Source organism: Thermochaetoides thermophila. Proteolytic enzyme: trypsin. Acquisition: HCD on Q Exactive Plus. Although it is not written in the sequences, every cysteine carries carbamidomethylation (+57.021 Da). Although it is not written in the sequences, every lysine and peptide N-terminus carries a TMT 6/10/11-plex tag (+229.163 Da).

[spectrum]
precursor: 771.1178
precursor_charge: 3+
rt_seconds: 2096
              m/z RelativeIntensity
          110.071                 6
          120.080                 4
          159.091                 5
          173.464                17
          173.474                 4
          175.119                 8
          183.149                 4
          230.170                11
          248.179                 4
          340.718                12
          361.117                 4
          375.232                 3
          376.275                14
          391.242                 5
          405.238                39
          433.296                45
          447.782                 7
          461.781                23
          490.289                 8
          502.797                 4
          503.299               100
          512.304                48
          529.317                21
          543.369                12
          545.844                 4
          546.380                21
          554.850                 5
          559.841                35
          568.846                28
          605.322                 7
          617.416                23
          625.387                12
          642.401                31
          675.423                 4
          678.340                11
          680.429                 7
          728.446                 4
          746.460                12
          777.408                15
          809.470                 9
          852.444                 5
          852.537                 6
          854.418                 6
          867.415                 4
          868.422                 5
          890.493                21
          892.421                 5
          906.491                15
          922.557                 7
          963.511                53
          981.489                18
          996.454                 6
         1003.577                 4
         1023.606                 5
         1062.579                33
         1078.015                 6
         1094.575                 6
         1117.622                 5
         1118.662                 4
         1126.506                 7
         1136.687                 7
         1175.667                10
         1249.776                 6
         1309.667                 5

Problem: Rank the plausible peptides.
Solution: SLIHEITLIVGCEALGK 0.99

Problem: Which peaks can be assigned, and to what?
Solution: 110.07: imm H; 230.17: cleaved tag; 340.72: b4^2; 361.12: int CEA; 376.28: y1; 405.24: b5^2; 433.30: y2; 461.78: b6^2; 503.30: b7-18^2; 512.30: b7^2; 543.37: b3; 546.38: y3; 559.84: b8-18^2; 568.85: b8^2; 617.42: y4; 625.39: b9^2; 680.43: b4; 728.45: y5-18; 746.46: y5; 809.47: b5; 906.49: y6; 922.56: b6; 963.51: y7; 1023.61: b7; 1062.58: y8; 1136.69: b8; 1175.67: y9; 1249.78: b9
Probably mixed in: FLMSSGELTNILVSTDVTR [z=3] - 175.12: y1; 375.23: y3; 678.34: y6; 777.41: y7; 852.44: b6; 890.49: y8; 981.49: b7; 1003.58: y9; 1094.58: b8; 1117.62: y10; 1309.67: b10